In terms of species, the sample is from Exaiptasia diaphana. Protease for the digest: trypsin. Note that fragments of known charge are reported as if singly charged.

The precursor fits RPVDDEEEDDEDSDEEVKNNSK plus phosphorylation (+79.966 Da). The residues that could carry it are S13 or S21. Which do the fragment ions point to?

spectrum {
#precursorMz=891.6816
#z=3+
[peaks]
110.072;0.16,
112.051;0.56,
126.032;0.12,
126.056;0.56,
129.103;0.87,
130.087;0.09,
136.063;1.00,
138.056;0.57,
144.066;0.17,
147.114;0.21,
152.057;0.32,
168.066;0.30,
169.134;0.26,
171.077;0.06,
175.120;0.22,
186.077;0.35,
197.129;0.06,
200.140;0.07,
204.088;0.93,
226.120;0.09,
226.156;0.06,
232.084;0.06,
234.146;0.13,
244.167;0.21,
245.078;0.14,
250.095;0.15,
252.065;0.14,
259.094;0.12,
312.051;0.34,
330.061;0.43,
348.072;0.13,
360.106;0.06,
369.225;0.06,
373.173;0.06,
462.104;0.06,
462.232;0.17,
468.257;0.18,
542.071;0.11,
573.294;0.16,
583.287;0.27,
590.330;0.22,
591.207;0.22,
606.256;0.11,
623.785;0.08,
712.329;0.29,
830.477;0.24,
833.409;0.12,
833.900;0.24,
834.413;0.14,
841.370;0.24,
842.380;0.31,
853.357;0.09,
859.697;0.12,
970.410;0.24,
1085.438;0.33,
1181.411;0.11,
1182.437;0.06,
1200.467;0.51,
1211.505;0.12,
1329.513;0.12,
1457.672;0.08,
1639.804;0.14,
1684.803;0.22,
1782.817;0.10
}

y2 at 234.146, y4 at 462.232 and y5 at 590.330 will fit S13 but will not fit S21. So it is S13: RPVDDEEEDDEDS[Phospho]DEEVKNNSK.

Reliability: confident
Fragment annotation:
y1	147.114
y2	234.146
y4	462.232
y5	590.330
b4	468.257
b5	583.287
b6	712.329
b7	841.370
b8	970.410
b9	1085.438
b10	1200.467
b11	1329.513
y1-H2O	129.103
y1-NH3	130.087
y10-H2O	1211.505
y10-H2O++	606.256
y11-H3PO4++	623.785
b4-NH3++	226.120
int. DDE	360.106